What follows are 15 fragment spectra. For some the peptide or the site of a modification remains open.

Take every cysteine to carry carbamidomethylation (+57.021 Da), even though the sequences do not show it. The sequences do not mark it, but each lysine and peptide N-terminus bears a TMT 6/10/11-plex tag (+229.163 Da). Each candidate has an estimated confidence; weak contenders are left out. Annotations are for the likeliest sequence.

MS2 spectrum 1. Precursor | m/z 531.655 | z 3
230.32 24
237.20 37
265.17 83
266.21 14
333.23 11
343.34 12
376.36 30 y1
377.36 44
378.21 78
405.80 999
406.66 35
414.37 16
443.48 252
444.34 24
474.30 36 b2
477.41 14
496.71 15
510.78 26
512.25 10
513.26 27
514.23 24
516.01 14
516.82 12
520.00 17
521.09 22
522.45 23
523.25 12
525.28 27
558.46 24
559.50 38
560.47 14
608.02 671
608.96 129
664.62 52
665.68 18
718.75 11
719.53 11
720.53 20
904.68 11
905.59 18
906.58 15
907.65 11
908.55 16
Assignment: LMRGFHFVK (uncertain)

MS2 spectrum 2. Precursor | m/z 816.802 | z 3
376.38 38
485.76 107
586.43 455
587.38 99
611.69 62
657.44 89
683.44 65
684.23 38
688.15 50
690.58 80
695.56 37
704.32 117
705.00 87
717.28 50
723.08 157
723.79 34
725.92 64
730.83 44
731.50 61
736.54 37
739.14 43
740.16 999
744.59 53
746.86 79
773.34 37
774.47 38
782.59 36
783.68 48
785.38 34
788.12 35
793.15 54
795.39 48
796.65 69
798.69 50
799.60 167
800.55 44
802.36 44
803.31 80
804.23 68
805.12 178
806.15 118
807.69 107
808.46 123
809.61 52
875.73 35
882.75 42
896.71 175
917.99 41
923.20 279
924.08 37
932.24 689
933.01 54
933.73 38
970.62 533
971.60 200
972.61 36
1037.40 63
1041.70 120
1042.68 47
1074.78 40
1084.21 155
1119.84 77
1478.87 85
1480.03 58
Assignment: unknown

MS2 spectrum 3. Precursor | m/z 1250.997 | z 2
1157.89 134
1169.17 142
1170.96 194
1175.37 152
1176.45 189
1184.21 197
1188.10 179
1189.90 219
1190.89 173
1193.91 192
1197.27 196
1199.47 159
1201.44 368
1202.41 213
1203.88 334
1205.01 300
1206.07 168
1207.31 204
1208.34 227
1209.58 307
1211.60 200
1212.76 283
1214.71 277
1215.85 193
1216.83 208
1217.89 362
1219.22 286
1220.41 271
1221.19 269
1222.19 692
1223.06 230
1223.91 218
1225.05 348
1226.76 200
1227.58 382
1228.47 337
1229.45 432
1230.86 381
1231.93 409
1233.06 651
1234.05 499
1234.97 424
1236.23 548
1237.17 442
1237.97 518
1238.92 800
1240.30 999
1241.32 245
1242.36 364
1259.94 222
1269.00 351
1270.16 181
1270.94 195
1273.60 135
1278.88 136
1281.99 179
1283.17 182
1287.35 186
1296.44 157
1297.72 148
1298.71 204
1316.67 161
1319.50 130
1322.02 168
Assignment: unknown

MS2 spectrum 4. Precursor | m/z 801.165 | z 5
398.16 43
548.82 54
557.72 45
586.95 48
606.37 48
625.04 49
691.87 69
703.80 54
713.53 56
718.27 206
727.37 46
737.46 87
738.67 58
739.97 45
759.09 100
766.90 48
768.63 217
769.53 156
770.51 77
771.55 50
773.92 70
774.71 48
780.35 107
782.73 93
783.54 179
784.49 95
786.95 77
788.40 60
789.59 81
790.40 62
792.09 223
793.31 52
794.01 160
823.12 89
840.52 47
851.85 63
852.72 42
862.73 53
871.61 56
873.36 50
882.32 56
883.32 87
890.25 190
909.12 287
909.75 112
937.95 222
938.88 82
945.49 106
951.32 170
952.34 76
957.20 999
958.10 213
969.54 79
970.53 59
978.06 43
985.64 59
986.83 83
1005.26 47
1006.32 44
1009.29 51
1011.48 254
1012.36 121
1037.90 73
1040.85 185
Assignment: no confident match

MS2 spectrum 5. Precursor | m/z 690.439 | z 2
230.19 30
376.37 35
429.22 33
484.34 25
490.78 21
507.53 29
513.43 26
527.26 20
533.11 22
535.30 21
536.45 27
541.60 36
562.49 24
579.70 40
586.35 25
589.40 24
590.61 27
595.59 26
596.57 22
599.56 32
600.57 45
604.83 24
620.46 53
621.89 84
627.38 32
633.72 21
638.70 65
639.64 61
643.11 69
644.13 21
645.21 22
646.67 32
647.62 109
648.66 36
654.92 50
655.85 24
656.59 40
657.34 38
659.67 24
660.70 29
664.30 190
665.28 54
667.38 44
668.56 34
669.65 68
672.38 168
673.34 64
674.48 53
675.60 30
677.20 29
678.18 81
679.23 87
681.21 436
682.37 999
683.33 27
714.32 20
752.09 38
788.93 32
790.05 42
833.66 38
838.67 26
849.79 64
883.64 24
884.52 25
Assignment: not identified

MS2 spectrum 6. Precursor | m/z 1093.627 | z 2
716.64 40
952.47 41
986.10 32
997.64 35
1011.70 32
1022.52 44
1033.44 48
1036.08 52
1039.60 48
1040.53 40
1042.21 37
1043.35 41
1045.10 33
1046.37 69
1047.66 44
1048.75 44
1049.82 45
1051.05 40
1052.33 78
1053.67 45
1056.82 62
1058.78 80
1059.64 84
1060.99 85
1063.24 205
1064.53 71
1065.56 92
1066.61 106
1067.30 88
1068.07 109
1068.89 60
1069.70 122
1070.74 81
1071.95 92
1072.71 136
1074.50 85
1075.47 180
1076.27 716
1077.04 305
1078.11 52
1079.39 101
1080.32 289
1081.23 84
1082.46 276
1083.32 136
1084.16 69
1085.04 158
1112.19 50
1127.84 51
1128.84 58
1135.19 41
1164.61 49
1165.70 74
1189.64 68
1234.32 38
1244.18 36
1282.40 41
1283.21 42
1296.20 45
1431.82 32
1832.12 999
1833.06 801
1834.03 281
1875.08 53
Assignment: no peptide assigned

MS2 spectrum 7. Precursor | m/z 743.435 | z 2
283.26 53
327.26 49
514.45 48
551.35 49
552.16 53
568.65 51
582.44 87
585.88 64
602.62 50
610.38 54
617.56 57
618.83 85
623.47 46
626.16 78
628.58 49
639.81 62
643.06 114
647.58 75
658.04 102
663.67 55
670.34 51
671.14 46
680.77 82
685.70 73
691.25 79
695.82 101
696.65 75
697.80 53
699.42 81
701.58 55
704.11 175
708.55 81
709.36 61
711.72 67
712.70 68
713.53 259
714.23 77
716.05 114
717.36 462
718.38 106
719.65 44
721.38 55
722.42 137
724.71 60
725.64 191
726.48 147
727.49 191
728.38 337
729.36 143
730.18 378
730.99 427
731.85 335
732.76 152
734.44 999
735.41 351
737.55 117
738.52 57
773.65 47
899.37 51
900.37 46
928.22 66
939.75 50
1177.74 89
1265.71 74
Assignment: no reliable match

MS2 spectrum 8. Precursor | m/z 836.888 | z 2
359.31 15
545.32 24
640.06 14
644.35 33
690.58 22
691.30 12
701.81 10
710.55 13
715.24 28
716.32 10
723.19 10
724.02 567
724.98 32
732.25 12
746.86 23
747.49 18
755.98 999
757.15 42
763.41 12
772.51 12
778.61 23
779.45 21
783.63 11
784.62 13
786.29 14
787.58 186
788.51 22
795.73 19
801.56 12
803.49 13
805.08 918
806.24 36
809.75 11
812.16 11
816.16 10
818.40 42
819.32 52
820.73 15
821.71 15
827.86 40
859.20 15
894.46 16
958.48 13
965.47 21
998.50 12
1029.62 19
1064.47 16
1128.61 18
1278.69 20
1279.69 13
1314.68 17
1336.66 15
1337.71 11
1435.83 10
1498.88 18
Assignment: not identified

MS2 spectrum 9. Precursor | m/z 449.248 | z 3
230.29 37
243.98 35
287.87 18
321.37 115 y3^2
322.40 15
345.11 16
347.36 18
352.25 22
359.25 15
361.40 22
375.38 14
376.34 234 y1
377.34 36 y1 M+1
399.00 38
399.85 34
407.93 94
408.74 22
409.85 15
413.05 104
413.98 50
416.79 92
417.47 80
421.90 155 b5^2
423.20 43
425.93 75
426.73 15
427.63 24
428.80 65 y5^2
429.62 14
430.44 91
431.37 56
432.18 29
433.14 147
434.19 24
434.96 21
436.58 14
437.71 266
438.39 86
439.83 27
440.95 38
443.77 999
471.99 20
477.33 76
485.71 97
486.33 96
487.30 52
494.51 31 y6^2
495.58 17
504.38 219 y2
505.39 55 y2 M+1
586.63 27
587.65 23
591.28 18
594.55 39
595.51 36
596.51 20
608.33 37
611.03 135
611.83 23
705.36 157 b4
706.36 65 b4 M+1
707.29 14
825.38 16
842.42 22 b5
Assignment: EMTNHQK (probable)

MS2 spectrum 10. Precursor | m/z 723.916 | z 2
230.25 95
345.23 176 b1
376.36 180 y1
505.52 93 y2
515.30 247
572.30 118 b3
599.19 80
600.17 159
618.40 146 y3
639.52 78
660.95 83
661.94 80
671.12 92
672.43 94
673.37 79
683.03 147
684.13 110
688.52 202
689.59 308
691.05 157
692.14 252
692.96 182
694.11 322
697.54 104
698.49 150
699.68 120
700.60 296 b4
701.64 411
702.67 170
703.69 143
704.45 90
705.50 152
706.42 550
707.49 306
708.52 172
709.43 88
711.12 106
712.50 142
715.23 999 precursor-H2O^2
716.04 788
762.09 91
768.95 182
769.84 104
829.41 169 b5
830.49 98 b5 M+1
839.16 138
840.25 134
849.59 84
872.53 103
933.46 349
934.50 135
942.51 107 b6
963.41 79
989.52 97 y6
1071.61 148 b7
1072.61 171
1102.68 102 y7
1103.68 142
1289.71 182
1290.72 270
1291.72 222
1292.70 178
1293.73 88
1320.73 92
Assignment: DLNQEIEK (probable)

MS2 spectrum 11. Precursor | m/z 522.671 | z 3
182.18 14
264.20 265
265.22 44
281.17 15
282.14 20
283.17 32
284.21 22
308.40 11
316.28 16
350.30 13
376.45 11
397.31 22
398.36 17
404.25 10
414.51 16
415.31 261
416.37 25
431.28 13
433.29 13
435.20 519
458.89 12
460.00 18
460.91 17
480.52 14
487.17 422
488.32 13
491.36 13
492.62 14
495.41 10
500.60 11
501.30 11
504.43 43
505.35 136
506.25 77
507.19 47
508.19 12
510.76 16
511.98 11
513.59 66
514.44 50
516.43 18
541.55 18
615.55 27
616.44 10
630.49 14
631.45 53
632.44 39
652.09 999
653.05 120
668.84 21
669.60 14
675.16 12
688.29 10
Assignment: not identified

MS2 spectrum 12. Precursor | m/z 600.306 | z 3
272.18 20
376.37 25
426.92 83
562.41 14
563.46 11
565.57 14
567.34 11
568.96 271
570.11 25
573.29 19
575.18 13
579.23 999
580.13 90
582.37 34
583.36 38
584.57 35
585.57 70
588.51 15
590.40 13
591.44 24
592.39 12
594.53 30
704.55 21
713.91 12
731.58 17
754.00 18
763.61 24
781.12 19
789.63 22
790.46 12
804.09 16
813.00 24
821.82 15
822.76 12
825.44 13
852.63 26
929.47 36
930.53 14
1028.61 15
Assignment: unidentified

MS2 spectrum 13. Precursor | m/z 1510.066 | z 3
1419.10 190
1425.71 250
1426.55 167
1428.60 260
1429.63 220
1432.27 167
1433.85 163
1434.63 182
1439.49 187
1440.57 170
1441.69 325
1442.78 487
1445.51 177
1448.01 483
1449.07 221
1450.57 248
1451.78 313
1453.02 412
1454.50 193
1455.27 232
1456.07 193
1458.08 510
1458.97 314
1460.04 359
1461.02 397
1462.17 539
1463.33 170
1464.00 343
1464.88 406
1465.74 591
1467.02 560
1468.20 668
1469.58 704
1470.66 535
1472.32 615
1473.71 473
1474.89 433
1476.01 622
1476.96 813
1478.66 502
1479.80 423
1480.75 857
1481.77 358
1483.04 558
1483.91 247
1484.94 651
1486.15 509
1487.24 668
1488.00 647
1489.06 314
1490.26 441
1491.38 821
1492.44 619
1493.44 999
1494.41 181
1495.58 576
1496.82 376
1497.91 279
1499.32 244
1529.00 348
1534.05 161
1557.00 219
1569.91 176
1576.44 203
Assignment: no peptide assigned

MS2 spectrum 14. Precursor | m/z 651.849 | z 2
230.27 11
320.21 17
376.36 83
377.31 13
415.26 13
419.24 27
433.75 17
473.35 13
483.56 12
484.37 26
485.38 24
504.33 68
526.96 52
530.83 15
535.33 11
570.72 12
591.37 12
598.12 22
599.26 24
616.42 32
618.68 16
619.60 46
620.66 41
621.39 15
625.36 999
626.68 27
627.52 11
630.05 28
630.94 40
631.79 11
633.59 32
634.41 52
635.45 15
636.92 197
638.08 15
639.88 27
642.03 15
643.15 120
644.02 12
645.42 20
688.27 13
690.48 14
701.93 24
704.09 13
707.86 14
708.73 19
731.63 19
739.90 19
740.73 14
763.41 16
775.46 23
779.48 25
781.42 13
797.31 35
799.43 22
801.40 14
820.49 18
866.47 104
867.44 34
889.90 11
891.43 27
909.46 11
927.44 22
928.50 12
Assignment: no reliable match

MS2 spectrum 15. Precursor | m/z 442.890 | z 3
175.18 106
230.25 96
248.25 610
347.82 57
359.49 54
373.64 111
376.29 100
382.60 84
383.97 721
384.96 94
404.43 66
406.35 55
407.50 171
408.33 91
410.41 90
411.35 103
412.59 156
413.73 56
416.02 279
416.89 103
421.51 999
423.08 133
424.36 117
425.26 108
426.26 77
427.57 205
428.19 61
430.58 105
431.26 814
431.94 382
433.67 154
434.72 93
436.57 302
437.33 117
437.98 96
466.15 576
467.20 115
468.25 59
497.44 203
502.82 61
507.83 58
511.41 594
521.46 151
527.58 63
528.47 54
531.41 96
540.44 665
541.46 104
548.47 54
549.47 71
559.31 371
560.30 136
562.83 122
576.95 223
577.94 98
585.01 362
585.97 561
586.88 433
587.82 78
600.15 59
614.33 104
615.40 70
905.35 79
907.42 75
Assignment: no confident match

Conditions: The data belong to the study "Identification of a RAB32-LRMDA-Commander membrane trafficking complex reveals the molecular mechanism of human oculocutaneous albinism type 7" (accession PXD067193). Sample origin: Homo sapiens. Sample conditions: material: GFP-trap pulldown from cultured cells; treatment: GFP-trap pull-down; method: TMT 10plex, high-pH fractionated, SPS-MS3, Proteome Discoverer result file. Digestion enzyme: trypsin. Fragmented by CID. Fragment tolerance: 0.5 m/z.